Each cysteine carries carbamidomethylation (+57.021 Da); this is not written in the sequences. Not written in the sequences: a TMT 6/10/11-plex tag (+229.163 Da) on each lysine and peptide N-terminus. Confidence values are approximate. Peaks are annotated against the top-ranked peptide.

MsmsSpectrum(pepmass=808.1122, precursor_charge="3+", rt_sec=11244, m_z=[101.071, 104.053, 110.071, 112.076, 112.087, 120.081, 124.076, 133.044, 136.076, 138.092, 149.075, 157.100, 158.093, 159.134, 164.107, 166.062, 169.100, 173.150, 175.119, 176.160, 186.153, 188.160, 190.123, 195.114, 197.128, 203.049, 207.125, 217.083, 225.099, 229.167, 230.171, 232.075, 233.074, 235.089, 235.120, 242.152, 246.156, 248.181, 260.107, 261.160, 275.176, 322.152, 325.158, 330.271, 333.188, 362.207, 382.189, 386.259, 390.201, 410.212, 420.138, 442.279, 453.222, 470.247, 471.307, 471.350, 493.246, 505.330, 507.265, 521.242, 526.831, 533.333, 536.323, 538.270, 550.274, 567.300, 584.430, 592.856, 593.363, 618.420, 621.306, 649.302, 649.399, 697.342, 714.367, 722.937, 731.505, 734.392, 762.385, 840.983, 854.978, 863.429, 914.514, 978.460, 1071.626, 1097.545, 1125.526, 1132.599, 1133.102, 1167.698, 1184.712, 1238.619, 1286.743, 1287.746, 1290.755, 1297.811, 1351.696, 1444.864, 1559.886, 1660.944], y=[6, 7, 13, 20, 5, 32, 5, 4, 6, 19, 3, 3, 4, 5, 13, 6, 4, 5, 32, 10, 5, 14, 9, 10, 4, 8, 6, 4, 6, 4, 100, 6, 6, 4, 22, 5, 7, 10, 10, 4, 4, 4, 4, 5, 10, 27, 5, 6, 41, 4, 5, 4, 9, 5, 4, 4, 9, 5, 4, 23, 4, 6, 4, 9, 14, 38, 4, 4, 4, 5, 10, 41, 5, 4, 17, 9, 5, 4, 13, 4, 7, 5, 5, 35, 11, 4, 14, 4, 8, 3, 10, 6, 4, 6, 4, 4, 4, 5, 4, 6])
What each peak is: whole tag (230.171) | b1 (390.201) | b3 (649.302) | y5 (567.300) | b6 (978.460) | y1 (175.119) | imm F (120.081) | a1 (362.207) | b2 (521.242) | int(PH) (235.120) | y6 (714.367) | b7 (1125.526) | y5-NH3 (550.274) | imm H (110.071) | b4 (762.385) | y7 (1071.626) | a3 (621.306) | int(MQ) (260.107) | y8 (1184.712) | y3 (333.188) | a2 (493.246) | y10²⁺ (722.937) | y4-NH3 (453.222) | b10²⁺ (854.978) | imm M (104.053) | y2 (246.156) | int(PH-CO) (207.125) | b8 (1238.619) | imm Q (101.071) | y12 (1660.944) | int(HS) (225.099) | int(KF) (505.330) | y10 (1444.864) | y4 (470.247) | int(FPH) (382.189) | int(LKF) (618.420) | imm R-NH3 (112.087) | b5 (863.429) | int(FILK) (731.505) | y9²⁺ (649.399) | int(QL) (242.152) | int(LK) (471.350) | y11 (1559.886) | y6-NH3 (697.342) | y1-NH3 (158.093) | int(FI) (261.160) | y8²⁺ 13C (593.363) | a4 (734.392) | y8²⁺ (592.856) | int(ILK) (584.430) | int(PHS) (322.152) | imm C(cam) (133.044) | b9 (1351.696) | int(TD) (217.083)
Interpretation: CMQLTDFILKFPHSAR - firm
Mods: only the fixed ones
Chemical formula: C104[13C]8H178N26[15N]2O27S2
Monoisotopic mass: 2421.3067 Da
Precursor mass error: +3.3 ppm
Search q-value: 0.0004

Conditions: Source species: Mus musculus. Sample details: strain: C3H/10T1/2; material: cell lysate; extract: 4xS1m aptamer RNA pulldown, RNase A eluate. Peptides were generated by digestion with trypsin. Measured on LTQ Orbitrap Elite (HCD).